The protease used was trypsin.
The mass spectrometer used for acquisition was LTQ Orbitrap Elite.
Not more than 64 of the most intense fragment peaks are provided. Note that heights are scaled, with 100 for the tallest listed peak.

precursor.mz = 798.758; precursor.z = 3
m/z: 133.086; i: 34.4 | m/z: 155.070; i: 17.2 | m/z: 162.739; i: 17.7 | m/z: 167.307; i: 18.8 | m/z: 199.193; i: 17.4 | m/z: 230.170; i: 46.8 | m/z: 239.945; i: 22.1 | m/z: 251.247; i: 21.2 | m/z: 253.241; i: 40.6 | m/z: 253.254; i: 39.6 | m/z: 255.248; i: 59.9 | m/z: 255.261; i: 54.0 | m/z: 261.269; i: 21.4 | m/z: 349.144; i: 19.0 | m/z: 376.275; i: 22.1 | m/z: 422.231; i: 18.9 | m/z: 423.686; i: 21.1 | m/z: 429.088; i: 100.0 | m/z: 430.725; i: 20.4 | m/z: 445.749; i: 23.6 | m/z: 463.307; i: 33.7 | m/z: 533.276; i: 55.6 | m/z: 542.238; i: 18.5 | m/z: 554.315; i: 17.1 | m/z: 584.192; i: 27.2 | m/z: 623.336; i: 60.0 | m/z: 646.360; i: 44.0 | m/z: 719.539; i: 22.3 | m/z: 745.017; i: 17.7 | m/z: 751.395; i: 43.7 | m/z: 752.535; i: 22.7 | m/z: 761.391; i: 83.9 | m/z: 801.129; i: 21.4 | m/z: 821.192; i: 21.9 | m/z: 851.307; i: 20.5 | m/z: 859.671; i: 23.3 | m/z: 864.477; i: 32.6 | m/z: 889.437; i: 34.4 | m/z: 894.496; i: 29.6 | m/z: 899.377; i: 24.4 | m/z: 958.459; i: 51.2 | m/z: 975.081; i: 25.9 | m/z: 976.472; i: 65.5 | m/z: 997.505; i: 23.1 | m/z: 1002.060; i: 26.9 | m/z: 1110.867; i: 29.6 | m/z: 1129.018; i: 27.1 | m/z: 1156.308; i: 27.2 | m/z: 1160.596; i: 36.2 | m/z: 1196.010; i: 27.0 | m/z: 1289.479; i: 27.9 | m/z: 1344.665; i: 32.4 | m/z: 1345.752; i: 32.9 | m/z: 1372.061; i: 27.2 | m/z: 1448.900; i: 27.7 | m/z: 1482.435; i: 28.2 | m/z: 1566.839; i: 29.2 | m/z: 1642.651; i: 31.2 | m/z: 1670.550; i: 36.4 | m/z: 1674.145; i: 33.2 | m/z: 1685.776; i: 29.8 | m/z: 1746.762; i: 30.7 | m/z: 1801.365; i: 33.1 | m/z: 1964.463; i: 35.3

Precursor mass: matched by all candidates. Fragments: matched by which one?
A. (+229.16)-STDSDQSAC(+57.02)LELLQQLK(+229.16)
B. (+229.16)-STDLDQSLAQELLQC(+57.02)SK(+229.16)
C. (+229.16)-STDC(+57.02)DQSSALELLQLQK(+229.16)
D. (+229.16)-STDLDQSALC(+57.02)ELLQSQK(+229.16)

Option B, (+229.16)-STDLDQSLAQELLQC(+57.02)SK(+229.16). Matches (b and y ions) = 2 for A, 11 for B, 2 for C and 7 for D.

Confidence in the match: 99%
Interpreted peaks: b5 = 761.391, b7 = 976.472, y3 = 623.336, b3 = 533.276, b7-H2O = 958.459, whole tag = 230.170, b4 = 646.360, y4 = 751.395, b9 = 1160.596, b6 = 889.437, y2 = 463.307, y5 = 864.477, y1 = 376.275